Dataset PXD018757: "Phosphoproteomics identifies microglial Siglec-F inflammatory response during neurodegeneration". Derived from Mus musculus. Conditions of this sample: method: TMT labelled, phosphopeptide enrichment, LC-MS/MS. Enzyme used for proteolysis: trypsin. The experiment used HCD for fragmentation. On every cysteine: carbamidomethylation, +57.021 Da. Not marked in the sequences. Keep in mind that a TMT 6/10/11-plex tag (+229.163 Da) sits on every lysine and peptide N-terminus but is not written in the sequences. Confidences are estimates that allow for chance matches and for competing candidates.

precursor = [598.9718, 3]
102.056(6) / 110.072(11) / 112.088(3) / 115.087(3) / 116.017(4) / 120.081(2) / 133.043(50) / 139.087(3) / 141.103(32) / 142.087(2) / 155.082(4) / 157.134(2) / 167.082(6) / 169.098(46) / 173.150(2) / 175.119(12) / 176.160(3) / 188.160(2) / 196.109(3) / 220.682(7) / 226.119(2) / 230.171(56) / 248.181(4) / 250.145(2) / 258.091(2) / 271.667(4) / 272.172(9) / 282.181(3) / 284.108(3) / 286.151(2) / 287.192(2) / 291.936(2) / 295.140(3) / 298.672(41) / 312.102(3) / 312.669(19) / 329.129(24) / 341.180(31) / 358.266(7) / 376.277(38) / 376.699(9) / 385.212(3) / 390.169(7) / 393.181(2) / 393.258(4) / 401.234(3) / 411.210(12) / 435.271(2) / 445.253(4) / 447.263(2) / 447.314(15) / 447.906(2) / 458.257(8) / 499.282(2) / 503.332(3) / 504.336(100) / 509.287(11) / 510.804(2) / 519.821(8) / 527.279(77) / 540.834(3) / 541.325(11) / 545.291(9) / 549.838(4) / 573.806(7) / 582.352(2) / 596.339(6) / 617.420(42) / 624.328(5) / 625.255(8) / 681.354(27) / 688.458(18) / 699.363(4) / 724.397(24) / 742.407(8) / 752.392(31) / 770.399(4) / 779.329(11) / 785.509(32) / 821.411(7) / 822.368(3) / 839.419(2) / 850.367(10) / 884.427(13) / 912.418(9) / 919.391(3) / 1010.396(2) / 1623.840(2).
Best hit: GGGGS(+79.97)PGACPALGAK (confidence 99%)
Modified residues: phosphorylation on S5
Elemental formula: C67[13C]8H126N19[15N]2O25PS
Calculated mass: 1793.8901 Da
Mass error: +1.9 ppm
Matched intensity: 64%
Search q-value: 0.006
Protein: Reticulon-3 (Rtn3, Q9ES97)
Species: Mus musculus
Observed mass: 1793.894 Da
Peak labels: 133.043 [C(cam) immonium] | 141.103 [int(PA-CO)] | 155.082 [int(PG)] | 169.098 [int(PA)] | 226.119 [int(PGA)] | 230.171 [intact tag] | 258.091 [int(CP)] | 282.181 [int(PAL)] | 287.192 [b1] | 329.129 [int(ACP)] | 358.266 [y1-H2O] | 376.277 [y1] | 393.258 [y6(2+)] | 401.234 [b3] | 447.314 [y2] | 458.257 [b4] | 504.336 [y3] | 527.279 [b5-H3PO4] | 617.420 [y4] | 624.328 [b6-H3PO4] | 625.255 [b5] | 681.354 [b7-H3PO4] | 688.458 [y5] | 752.392 [b8-H3PO4] | 779.329 [b7] | 785.509 [y6] | 822.368 [a8] | 850.367 [b8] | 912.418 [b9-H3PO4] | 1010.396 [b9]